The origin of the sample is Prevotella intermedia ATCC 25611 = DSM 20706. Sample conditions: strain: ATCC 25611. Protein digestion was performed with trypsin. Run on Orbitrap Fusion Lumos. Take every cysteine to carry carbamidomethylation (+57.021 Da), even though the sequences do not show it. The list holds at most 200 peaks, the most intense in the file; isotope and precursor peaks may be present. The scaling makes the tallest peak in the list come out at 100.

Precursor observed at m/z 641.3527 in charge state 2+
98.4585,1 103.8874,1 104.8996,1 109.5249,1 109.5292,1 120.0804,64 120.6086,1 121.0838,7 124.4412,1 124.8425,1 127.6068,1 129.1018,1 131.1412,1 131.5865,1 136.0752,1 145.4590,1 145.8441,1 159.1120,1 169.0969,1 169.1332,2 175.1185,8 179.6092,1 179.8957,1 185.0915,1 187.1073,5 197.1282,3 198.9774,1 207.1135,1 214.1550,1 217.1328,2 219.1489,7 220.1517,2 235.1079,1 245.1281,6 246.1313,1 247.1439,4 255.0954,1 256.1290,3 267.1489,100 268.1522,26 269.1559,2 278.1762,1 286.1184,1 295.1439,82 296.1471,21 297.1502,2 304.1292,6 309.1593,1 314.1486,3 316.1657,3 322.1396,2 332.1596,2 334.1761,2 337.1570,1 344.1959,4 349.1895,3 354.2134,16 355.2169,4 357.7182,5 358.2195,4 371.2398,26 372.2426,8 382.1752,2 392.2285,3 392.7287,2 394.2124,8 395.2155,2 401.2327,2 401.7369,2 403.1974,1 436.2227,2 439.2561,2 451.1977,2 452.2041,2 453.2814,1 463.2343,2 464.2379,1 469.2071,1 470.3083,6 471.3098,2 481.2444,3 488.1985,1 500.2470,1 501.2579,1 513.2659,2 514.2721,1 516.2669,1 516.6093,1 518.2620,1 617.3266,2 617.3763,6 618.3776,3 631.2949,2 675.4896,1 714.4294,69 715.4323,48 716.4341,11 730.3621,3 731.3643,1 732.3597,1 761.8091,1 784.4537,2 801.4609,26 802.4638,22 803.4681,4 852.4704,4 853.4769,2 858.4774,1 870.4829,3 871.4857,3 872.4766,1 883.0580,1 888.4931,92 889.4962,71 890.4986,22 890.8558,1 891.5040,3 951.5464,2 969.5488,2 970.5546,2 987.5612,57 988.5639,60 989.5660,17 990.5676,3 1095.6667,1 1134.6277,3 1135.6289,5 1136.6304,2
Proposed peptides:
#1 FFVSSPFVPVR, 99%
Molecular formula: C64H92N14O14; Theoretical neutral mass: 1280.6917 Da; Mass error: -0.7 ppm; Bond coverage: 9 of 10; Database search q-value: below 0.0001; Residues the ladder does not order: P9-V10
Interpreted peaks: Imm-F (120.0804); Imm-F isotope (121.0838); int VS-CO (159.1120); int VS-H2O (169.0969); int VP-CO (169.1332); y1 (175.1185); int SP (185.0915); int VS (187.1073); int VP (197.1282); int PF-CO (217.1328); int FV-CO (219.1489); int FV-CO isotope (220.1517); int PF (245.1281); int PF isotope (246.1313); int FV (247.1439); a2 (267.1489); a2 isotope (268.1522); a2 2nd isotope (269.1559); b2 (295.1439); b2 isotope (296.1471); b2 2nd isotope (297.1502); int SPF-H2O (314.1486); int FVS-H2O (316.1657); int SPF (332.1596); int FVS (334.1761); int PFV (344.1959); y3-NH3 (354.2134); y3-NH3 isotope (355.2169); y6++ (357.7182); y6++ isotope (358.2195); y3 (371.2398); y3 isotope (372.2426); y7-H2O++ (392.2285); y7-H2O++ isotope (392.7287); b3 (394.2124); b3 isotope (395.2155); y7++ (401.2327); y7++ isotope (401.7369); y4-NH3 (453.2814); b4-H2O (463.2343); y4 (470.3083); y4 isotope (471.3098); b4 (481.2444); y5 (617.3763); y5 isotope (618.3776); y6 (714.4294); y6 isotope (715.4323); y6 2nd isotope (716.4341); y7 (801.4609); y7 isotope (802.4638); y7 2nd isotope (803.4681); y8-H2O (870.4829); y8-H2O isotope (871.4857); y8 (888.4931); y8 isotope (889.4962); y8 2nd isotope (890.4986); y8 3rd isotope (891.5040); y9-H2O (969.5488); y9-H2O isotope (970.5546); y9 (987.5612); y9 isotope (988.5639); y9 2nd isotope (989.5660); y9 3rd isotope (990.5676); y10 (1134.6277)